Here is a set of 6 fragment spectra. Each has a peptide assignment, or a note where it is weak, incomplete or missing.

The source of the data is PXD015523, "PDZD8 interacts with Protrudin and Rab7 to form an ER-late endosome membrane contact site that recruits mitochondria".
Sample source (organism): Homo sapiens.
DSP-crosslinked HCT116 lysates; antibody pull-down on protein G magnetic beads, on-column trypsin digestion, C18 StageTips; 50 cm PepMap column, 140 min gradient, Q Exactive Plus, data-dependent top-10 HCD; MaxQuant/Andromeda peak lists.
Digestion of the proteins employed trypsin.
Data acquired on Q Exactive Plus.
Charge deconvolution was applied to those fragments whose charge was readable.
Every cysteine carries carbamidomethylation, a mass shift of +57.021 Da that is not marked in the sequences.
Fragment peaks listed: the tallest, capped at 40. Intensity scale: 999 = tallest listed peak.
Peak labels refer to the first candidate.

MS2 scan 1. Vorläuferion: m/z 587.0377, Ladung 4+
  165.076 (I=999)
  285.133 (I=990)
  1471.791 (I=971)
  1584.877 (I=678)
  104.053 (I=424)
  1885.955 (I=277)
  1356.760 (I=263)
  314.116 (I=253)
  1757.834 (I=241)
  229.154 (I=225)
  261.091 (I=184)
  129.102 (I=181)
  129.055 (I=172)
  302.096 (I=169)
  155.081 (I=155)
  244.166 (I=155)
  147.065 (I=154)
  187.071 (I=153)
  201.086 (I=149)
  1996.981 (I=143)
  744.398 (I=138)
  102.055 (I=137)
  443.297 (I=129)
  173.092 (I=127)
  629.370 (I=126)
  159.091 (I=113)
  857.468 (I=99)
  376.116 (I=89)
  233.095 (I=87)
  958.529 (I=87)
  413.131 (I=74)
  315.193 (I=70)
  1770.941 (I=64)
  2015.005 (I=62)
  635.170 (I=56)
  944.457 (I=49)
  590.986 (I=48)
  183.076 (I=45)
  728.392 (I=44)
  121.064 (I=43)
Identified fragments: {"244.17": "y2", "857.47": "y7", "744.40": "b6", "129.10": "y1-H2O", "102.06": "E immonium", "104.05": "M immonium"}
Candidate: QLLM[+15.9949]ELGQNNDSEIEENKPK (prob. 60%); else other (prob. 40%)
Precursor neutral mass: 2344.122 Da

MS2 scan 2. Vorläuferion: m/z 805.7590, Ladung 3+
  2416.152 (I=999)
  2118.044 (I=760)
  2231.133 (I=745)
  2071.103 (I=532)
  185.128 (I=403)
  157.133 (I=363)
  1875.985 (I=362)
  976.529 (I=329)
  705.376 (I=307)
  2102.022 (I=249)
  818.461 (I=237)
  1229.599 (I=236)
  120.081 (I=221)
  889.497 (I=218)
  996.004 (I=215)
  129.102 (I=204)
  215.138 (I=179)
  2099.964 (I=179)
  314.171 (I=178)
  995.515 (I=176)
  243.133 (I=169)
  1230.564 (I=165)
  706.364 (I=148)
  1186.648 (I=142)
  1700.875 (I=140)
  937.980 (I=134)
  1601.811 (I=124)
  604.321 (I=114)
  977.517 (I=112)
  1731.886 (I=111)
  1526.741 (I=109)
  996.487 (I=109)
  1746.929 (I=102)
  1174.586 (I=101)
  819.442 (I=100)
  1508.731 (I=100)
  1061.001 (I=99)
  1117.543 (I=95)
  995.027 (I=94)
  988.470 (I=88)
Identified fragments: {"705.38": "y6", "818.46": "y7", "889.50": "y8", "976.53": "y9", "937.98": "y17++", "2118.04": "y19", "2231.13": "y20", "185.13": "b2", "1229.60": "b11", "129.10": "y1-H2O", "1508.73": "b14-H2O", "157.13": "a2", "215.14": "internal LT", "243.13": "internal EL"}
Candidate: ALIQDIRDCSGPLSALTELNTK (prob. 90%)
Chemical formula: C102H175N29O36S | Precursor neutral mass: 2414.255 Da

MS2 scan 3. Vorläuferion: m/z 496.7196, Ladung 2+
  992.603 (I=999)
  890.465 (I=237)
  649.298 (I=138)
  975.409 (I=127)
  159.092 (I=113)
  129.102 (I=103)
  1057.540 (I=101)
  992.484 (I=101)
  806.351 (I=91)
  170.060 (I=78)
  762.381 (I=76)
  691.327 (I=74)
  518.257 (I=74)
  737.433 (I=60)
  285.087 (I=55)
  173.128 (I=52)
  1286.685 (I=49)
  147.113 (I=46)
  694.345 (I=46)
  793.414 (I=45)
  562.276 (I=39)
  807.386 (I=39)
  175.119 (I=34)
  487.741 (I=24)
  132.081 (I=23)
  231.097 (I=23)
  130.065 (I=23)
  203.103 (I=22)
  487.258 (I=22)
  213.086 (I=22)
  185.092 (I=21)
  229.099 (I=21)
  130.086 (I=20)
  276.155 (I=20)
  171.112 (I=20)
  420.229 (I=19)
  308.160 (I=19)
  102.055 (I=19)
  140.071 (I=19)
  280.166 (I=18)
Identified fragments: {"147.11": "y1", "276.16": "y2", "691.33": "y6", "806.35": "y7", "129.10": "y1-H2O", "130.09": "y1-NH3", "102.06": "E immonium", "159.09": "W immonium"}
Candidate: WDEANTEK (prob. 90%)
Chemical formula: C42H61N11O17 | Precursor neutral mass: 991.425 Da

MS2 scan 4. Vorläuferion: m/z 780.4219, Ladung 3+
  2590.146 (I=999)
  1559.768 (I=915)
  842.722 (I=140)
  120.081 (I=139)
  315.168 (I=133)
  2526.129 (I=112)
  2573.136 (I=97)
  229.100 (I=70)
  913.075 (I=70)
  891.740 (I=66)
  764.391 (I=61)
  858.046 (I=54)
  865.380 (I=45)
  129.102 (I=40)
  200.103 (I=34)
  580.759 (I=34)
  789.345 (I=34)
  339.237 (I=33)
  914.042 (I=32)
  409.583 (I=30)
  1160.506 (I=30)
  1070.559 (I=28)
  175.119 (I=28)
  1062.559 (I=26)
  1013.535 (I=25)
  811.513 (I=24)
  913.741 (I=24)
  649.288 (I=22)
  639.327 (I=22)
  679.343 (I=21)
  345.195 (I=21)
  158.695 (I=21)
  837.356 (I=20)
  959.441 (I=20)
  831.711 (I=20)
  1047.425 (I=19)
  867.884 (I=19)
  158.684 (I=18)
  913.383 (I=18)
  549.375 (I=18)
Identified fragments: {"315.17": "y3", "639.33": "y13++", "200.10": "b2"}
Candidate: AQGWAPLKPLPPSAKDPAQAPQA (prob. 60%); else other (prob. 40%)
Precursor neutral mass: 2338.244 Da

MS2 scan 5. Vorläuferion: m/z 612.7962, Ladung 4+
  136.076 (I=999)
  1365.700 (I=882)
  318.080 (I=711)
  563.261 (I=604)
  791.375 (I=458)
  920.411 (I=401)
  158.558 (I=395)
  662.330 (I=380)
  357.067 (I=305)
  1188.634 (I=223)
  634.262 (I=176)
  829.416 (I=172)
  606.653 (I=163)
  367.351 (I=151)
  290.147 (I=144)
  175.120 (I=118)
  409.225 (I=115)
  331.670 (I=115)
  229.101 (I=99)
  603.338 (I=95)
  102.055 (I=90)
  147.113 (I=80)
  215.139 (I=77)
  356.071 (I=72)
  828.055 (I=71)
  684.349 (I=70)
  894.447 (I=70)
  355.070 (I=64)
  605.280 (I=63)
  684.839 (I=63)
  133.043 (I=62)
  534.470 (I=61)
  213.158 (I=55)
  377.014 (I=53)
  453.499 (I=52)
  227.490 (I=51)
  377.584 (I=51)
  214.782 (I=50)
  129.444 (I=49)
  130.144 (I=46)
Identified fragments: {"175.12": "y1", "563.26": "y4", "662.33": "y5", "331.67": "y5++", "791.38": "y6", "920.41": "y7", "829.42": "b16++", "102.06": "E immonium", "133.04": "C(cam) immonium"}
Candidate: SSADLDLRTNGVPTTEEVDCIR (prob. 60%); else other (prob. 40%)
Precursor neutral mass: 2447.156 Da

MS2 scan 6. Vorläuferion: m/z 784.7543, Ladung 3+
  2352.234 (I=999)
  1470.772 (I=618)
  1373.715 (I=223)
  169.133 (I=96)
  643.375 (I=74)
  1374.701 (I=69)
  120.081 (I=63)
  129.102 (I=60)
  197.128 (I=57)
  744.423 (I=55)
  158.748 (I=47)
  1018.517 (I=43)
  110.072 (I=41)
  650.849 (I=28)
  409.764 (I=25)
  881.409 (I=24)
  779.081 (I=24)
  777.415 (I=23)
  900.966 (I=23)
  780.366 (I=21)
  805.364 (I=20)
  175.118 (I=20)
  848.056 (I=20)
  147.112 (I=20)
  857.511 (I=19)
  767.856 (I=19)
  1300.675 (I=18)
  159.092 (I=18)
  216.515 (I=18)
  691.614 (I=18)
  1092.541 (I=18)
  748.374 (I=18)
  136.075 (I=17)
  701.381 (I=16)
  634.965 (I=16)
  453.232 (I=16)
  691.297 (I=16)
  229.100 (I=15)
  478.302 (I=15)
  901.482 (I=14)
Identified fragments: {"147.11": "y1", "643.38": "y6", "744.42": "y7", "857.51": "y8", "900.97": "y16++", "453.23": "b4", "1018.52": "b9", "748.37": "b13++", "129.10": "y1-H2O", "197.13": "a2", "779.08": "precursor-NH3+++", "2352.23": "precursor", "110.07": "H immonium", "136.08": "Y immonium"}
Candidate: [-17.0265]-QLEVVHTLDGKEYITPAQISK (prob. 90%)
Chemical formula: C106H170N26O34 | Precursor neutral mass: 2351.241 Da